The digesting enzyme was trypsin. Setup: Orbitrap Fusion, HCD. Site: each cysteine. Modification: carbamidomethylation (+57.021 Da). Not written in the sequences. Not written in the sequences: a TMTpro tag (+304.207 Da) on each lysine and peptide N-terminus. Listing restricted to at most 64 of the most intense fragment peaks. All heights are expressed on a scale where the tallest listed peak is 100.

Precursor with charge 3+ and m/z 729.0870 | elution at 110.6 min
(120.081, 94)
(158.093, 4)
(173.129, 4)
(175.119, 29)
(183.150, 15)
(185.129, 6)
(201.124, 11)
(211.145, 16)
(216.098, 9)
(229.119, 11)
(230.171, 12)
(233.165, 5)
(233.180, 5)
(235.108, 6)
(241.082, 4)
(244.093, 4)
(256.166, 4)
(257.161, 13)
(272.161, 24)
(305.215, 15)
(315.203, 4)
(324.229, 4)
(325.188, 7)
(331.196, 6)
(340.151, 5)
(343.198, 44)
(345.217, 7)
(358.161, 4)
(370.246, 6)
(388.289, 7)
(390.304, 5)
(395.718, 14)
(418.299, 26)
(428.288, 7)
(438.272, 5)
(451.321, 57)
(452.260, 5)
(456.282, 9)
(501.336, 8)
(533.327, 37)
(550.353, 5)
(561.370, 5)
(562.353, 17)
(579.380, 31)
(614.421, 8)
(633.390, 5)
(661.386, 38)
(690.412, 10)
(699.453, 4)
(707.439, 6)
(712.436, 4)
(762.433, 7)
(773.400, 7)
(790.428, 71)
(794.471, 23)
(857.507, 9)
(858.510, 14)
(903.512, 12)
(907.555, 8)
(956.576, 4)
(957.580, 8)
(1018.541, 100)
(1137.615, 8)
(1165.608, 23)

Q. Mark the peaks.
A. 451.321 -> y1+ +K | 579.380 -> y2+ +Q | 707.439 -> y3+ +Q | 794.471 -> y4+ +S | 907.555 -> y5+ +L | 418.299 -> b1+ +L | 533.327 -> b2+ +D | 661.386 -> b3+ +Q | 790.428 -> b4+ +E | 903.512 -> b5+ +L | 1018.541 -> b6+ +D | 1165.608 -> b7+ +F | 561.370 -> y2-H2O+ | 562.353 -> y2-NH3+ | 690.412 -> y3-NH3+ | 773.400 -> b4-NH3+ | 390.304 -> a1+ | 633.390 -> a3+ | 762.433 -> a4+ | 1137.615 -> a7+ | 173.129 -> int(LS-CO) | 201.124 -> int(LS) | 216.098 -> int(SQ) | 229.119 -> int(LD) | 244.093 -> int(DQ) | 340.151 -> int(ELD-H2O) | 358.161 -> int(ELD) | 120.081 -> imm(F) | 305.215 -> cleaved tag

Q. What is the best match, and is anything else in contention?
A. LDQELDFILSQQK
Assignment confidence: 99%
Lower-ranked matches: n/a

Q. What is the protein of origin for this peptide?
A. Nuclear pore glycoprotein p62 (Nup62, P17955), residues 392 to 404.